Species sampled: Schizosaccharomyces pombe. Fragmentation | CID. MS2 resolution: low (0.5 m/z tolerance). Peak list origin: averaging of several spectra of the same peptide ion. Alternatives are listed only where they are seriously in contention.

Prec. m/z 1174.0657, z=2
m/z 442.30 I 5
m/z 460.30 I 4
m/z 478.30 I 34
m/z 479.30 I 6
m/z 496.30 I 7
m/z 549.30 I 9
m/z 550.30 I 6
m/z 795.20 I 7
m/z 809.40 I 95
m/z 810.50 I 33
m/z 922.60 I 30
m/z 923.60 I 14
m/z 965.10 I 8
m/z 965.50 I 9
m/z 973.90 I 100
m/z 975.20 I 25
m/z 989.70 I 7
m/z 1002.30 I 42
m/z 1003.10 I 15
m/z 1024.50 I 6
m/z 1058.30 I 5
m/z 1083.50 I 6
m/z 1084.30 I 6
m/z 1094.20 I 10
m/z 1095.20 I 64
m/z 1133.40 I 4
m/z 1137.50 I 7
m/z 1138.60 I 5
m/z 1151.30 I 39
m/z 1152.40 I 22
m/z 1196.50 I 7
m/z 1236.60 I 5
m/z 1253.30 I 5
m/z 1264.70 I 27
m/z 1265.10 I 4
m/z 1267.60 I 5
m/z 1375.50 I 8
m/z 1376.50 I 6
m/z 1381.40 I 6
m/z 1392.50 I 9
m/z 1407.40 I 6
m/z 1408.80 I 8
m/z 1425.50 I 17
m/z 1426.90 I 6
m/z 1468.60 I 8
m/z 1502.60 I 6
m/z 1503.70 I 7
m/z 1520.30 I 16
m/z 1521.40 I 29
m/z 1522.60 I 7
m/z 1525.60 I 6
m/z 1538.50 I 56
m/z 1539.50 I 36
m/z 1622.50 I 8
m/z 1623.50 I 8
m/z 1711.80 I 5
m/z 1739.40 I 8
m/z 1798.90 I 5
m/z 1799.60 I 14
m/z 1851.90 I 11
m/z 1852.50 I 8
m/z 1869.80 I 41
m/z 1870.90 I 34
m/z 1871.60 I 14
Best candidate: SAWGPPETEQIGGDIPYAPFSK, probability 99%
PTMs: none
Chemical formula: C108H155N25O34
Calculated mass: 2346.1168 Da
Explained intensity: 76%
Protein's organism: Schizosaccharomyces pombe
Peak identities:
* 478.30 = y4
* 549.30 = y5
* 809.40 = y7
* 922.60 = y8
* 1094.20 = y10
* 1151.30 = y11
* 1264.70 = y12
* 1392.50 = y13
* 973.90 = y18^2
* 1002.30 = y19^2
* 1095.20 = y20^2
* 1083.50 = b10
* 1196.50 = b11
* 1253.30 = b12
* 1425.50 = b14
* 1538.50 = b15
* 1798.90 = b17
* 1869.80 = b18
* 460.30 = y4-18
* 1133.40 = y11-18
* 1375.50 = y13-17
* 1503.70 = y14-18
* 1236.60 = b12-17
* 1407.40 = b14-18
* 1851.90 = b18-18
* 1521.40 = y14 or b15-17
* 479.30 = y4 iso1
* 810.50 = y7 iso1
* 923.60 = y8 iso1
* 1152.40 = y11 iso1
* 1376.50 = y13-17 iso1
* 1539.50 = b15 iso1
* 1870.90 = b18 iso1